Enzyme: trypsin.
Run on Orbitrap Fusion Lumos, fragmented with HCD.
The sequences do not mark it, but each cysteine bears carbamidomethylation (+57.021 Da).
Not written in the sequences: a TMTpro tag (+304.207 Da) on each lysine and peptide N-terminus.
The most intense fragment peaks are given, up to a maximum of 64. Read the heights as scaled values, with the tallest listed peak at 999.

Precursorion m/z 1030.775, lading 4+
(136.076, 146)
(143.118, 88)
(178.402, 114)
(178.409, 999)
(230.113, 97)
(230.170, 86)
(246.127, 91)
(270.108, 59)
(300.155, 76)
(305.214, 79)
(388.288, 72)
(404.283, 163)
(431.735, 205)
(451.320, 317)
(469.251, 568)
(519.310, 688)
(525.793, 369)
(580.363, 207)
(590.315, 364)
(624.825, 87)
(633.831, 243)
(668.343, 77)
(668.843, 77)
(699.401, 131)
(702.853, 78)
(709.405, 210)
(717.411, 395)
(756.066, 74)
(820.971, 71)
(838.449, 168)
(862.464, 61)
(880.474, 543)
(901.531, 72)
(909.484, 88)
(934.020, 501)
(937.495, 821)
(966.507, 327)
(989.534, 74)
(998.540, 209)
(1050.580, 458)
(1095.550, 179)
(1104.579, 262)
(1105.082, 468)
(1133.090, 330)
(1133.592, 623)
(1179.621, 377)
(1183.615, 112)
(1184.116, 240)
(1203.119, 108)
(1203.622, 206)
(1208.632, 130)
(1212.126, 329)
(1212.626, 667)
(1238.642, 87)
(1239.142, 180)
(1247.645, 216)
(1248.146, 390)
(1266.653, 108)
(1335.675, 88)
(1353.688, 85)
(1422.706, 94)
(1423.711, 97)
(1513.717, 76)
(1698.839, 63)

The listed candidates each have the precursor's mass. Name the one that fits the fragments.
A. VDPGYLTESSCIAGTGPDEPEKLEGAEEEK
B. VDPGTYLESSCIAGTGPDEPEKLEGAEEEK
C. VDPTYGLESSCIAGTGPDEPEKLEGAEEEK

Answer: C
Matched fragment ions of the b and y series: 23 for A, 24 for B and 26 for C.

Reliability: confident
Marked peaks: 937.495 (b6) | 519.310 (b2) | 1212.626 (y17(2+) 13C) | 1133.592 (y15(2+) 13C) | 880.474 (b5) | 934.020 (y11(2+)) | 1105.082 (y14(2+) 13C) | 1050.580 (b7) | 717.411 (b4) | 1248.146 (y18(2+) 13C) | 1179.621 (b8) | 1133.090 (y15(2+)) | 1212.126 (y17(2+)) | 966.507 (y6) | 451.320 (y1) | 1104.579 (y14(2+)) | 1184.116 (y16(2+) 13C) | 1247.645 (y18(2+)) | 709.405 (y3) | 998.540 (y12(2+)) | 580.363 (y2) | 1203.622 (y17-17(2+)) | 1239.142 (y18-17(2+)) | 1095.550 (y7) | 838.449 (y4) | 404.283 (b1) | 136.076 (imm Y) | 699.401 (b4-18) | 1208.632 (y8) | 1183.615 (y16(2+)) | 1266.653 (b9) | 1203.119 (y17-18(2+)) | 230.113 (internal AGT) | 909.484 (y5) | 1335.675 (b10-18) | 1238.642 (y18-18(2+)) | 1353.688 (b10) | 305.214 (tag ion) | 1513.717 (b11) | 300.155 (internal GLE) | 989.534 (y12-18(2+)) | 901.531 (internal PEKLE) | 820.971 (y9(2+)) | 862.464 (b5-18) | 270.108 (internal GPD)